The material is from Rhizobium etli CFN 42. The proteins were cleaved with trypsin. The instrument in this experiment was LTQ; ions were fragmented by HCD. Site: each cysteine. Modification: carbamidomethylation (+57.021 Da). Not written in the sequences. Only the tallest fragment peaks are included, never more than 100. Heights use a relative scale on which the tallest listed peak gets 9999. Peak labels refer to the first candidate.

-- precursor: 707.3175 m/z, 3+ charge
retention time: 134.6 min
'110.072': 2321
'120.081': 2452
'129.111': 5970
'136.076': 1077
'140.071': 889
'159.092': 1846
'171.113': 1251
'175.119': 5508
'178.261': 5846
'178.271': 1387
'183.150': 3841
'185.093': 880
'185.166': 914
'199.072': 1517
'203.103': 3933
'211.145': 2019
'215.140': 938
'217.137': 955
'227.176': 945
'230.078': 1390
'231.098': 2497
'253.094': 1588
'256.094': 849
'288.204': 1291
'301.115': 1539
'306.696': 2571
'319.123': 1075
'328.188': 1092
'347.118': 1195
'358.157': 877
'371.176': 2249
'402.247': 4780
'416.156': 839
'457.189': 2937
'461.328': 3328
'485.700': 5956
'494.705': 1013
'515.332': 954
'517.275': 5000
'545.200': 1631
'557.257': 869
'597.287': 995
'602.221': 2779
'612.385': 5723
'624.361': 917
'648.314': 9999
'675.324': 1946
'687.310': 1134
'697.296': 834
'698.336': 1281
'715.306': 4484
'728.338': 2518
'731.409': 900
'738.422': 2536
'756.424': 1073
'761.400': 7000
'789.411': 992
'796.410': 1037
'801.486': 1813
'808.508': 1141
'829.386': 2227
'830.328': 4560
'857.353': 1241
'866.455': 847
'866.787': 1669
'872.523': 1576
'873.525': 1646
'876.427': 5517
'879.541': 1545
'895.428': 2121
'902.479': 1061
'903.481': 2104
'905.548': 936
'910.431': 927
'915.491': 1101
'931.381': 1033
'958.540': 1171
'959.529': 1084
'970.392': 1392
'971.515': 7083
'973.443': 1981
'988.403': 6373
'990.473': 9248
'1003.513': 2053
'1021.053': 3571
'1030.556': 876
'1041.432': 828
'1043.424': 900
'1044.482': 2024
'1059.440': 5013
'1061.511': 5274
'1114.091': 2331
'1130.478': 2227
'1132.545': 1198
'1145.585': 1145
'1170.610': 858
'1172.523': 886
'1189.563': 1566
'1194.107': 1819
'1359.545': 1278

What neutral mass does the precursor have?
M = (m/z − 1.00728) × 3 = 2118.931 Da.

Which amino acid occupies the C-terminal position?
Arginine, written R.

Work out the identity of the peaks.
y1 +R = 175.119 | y2 +L = 288.204 | y3 +N = 402.247 | y4 +D = 517.275 | y5 +M = 648.314 | y6 +L = 761.400 | y7 +D = 876.427 | y8 +N = 990.473 | y9 +A = 1061.511 | y10 +A = 1132.545 | y11 +G = 1189.563 | b2 +HD = 253.094 | b3 +Y = 416.156 | b4 +E = 545.200 | b5 +G = 602.221 | b6 +L = 715.306 | b6^2+ = 358.157 | b7 +D = 830.328 | b8 +T = 931.381 | b9 +G = 988.403 | b9^2+ = 494.705 | b10 +A = 1059.440 | b11 +A = 1130.478 | b13 +ND = 1359.545 | y8-17 = 973.443 | y9-17 = 1044.482 | b6-18 = 697.296 | b8-18^2+ = 457.189 | b9-18 = 970.392 | b9-18^2+ = 485.700 | b10-18 = 1041.432 | a6 = 687.310 | internal GL = 171.113 | internal ND = 230.078 | internal AND = 301.115 | immonium H = 110.072 | immonium Y = 136.076

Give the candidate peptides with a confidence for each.
- HDYEGLDTGAANDLMDNLR (99%)
Probably mixed in: TEPLCWVGSANHPIRDDAPVPLAVGR/4 at m/z 707.61, with b2 = 231.098 | y5 = 515.332 | y6 = 612.385 | y8 = 808.508 | y9 = 879.541